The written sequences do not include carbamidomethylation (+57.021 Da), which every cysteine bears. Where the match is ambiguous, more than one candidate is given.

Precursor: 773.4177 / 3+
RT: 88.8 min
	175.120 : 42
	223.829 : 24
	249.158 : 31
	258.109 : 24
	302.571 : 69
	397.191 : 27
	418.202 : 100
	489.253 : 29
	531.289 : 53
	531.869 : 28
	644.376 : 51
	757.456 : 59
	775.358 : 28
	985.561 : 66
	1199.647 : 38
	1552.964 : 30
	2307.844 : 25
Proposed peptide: IYTDASAALAAADVDLLLLGADR (highly likely)
Calculated monoisotopic mass: 2317.2165 Da; Precursor mass error: +6.3 ppm; Bonds covered: 7 of 22; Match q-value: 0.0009; Source protein: Nudix hydrolase domain-containing protein (ASPBRDRAFT_117170, A0A1L9UY41); Protein positions: 377-399; Measured neutral mass: 2317.231 Da
Labelled peaks:
y1: 175.120
a2: 249.158
int. AAD: 258.109
y4: 418.202
y5: 531.289
y6: 644.376
y7: 757.456
b8-H2O: 775.358
y9: 985.561
y11: 1199.647

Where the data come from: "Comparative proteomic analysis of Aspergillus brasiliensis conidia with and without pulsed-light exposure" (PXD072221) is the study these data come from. Organism(s): Aspergillus brasiliensis CBS 101740. Conditions of this sample: strain: CBS 101740; material: conidia; treatment: untreated control; dose: 0 J/cm2. Proteins were subjected to digestion with trypsin. The spectra were recorded on Q Exactive HF.